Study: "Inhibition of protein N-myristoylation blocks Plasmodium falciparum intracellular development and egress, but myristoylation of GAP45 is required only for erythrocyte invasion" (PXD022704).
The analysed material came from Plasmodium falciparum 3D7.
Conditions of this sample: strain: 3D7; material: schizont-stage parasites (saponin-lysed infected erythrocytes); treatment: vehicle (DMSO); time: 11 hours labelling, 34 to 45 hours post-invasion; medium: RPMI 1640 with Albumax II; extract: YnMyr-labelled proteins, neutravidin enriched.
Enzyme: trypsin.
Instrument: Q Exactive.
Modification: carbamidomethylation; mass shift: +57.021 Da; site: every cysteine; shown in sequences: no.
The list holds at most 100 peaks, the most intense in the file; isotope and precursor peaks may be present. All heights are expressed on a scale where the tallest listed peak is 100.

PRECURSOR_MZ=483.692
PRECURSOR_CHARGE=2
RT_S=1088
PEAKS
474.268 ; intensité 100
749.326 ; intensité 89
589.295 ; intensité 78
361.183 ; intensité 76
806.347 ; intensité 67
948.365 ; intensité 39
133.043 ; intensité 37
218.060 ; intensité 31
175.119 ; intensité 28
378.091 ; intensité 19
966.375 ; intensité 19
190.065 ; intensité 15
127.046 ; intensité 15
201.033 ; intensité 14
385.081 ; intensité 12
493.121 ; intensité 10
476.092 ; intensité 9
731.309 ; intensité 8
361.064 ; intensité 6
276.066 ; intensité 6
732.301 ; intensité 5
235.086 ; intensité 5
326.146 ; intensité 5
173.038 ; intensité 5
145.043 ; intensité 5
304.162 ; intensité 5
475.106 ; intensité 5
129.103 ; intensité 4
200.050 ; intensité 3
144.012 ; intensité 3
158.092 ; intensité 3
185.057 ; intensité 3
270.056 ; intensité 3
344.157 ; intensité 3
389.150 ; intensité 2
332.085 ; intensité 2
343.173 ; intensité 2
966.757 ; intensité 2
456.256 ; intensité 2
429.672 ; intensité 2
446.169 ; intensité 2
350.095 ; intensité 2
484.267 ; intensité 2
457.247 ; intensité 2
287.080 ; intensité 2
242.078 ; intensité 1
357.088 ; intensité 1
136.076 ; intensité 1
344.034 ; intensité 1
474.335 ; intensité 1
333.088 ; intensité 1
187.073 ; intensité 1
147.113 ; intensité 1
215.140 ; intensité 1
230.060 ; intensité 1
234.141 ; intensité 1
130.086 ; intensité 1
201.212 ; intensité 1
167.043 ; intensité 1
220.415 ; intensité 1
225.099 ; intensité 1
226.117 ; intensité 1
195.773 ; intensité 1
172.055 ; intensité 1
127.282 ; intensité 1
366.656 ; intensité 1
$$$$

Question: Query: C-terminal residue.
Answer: Arginine (R).

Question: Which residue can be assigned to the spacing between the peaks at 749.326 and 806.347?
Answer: The match is glycine (G): gap 57.021, residue mass 57.021.

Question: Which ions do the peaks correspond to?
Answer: 133.043 (a1); 158.092 (y1-NH3); 175.119 (y1); 187.073 (int GE); 190.065 (a2); 200.050 (b2-H2O); 218.060 (b2); 276.066 (int CD); 304.162 (y2); 333.088 (int GCD); 343.173 (y3-H2O); 344.157 (y3-NH3); 350.095 (a3); 361.183 (y3); 366.656 (y6-NH3^2); 378.091 (b3); 389.150 (int CDL); 446.169 (int GCDL); 456.256 (y4-H2O); 474.268 (y4); 475.106 (b4-H2O); 493.121 (b4); 589.295 (y5); 731.309 (y6-H2O); 732.301 (y6-NH3); 749.326 (y6); 806.347 (y7); 966.375 (parent)

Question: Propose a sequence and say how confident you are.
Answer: {"CGCDLGER": "99%"}

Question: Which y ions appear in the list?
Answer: y1, y2, y3, y4, y5, y6 and y7.

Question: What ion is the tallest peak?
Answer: Ion y4 is the peak at m/z 474.268: the last 4 residues (LGER), charge 1+.